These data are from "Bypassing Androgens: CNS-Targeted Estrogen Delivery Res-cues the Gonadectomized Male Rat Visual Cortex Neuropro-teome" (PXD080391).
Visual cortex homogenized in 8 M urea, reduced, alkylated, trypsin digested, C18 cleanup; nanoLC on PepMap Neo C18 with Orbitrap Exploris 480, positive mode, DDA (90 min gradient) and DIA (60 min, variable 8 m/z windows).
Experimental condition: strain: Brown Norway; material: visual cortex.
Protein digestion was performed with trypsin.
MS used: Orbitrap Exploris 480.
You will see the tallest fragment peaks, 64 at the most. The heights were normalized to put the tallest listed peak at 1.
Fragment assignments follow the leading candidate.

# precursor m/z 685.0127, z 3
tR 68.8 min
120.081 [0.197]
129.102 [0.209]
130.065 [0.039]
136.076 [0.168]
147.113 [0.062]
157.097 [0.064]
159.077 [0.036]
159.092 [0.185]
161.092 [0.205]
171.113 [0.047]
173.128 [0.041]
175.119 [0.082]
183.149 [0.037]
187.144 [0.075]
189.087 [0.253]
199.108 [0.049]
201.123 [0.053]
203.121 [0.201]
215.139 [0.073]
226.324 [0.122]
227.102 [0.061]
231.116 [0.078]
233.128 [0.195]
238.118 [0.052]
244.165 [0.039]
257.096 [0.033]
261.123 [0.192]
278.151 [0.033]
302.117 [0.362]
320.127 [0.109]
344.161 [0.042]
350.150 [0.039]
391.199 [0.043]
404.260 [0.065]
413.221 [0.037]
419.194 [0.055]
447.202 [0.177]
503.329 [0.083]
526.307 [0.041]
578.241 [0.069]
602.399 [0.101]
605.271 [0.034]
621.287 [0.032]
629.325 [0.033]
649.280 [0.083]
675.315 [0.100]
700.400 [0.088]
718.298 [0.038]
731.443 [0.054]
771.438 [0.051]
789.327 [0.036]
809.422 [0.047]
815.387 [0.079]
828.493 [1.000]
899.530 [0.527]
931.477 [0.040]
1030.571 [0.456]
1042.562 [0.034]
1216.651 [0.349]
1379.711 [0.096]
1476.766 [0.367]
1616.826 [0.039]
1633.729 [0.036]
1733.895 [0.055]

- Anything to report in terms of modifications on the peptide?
  Negative.

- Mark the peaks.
  147.11 -> y1, 404.26 -> y3, 503.33 -> y4, 602.40 -> y5, 731.44 -> y6, 828.49 -> y7, 899.53 -> y8, 1030.57 -> y9, 1216.65 -> y10, 1379.71 -> y11, 1476.77 -> y12, 1733.90 -> y15, 189.09 -> b2, 320.13 -> b3, 419.19 -> b4, 129.10 -> y1-H2O, 1616.83 -> y14-H2O, 302.12 -> b3-H2O, 161.09 -> a2, 391.20 -> a4, 157.10 -> internal-VG, 159.08 -> internal-GT, 171.11 -> internal-TP-CO, 173.13 -> internal-VT-CO, 199.11 -> internal-TP, 201.12 -> internal-VT, 203.12 -> internal-MV-CO, 227.10 -> internal-PE, 231.12 -> internal-MV, 233.13 -> internal-PY-CO, 261.12 -> internal-PY, 350.15 -> internal-YW, 447.20 -> internal-PYW, 578.24 -> internal-PYWM, 649.28 -> internal-PYWMA, 136.08 -> immonium Y, 159.09 -> immonium W

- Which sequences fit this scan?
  {"STMVGTPYWMAPEVVTRK": "99%"}

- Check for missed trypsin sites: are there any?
  The missed-cleavage count is 1, with no cut after R17.